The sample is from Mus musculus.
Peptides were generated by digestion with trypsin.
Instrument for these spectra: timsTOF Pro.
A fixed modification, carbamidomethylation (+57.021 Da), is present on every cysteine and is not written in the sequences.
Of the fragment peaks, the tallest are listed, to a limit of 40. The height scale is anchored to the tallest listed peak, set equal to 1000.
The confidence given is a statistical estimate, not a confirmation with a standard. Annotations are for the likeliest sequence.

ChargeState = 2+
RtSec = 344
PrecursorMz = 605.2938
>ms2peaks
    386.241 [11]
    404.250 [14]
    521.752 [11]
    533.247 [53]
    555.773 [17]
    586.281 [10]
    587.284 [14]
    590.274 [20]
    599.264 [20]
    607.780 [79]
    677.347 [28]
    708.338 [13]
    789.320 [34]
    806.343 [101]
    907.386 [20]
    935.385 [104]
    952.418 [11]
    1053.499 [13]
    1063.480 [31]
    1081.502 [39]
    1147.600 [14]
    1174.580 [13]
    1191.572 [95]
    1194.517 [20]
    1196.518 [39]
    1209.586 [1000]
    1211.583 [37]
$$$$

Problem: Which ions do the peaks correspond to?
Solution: 404.25 [y3 +EKK]; 677.35 [y6 +GTD]; 533.25 [b4]; 590.27 [b5 +G]; 806.34 [b7 +TD]; 935.39 [b8 +E]; 1063.48 [b9 +K]; 386.24 [y3-H2O]; 789.32 [b7-NH3]; 907.39 [a8]; 1209.59 [precursor]

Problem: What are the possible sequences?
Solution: RFNDGTDEKK
Probability: 99%

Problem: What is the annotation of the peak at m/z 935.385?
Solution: m/z 935.385 corresponds to b8, i.e. the first 8 residues (RFNDGTDE), charge 1+.

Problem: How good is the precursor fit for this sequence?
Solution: Taking 605.2966 as the calculated m/z, the error equals -4.6 ppm.

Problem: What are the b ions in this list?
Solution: b4, b5, b7, b8 and b9.

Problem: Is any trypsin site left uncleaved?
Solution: Cleavage was missed after R1 and K9, for a total of 2.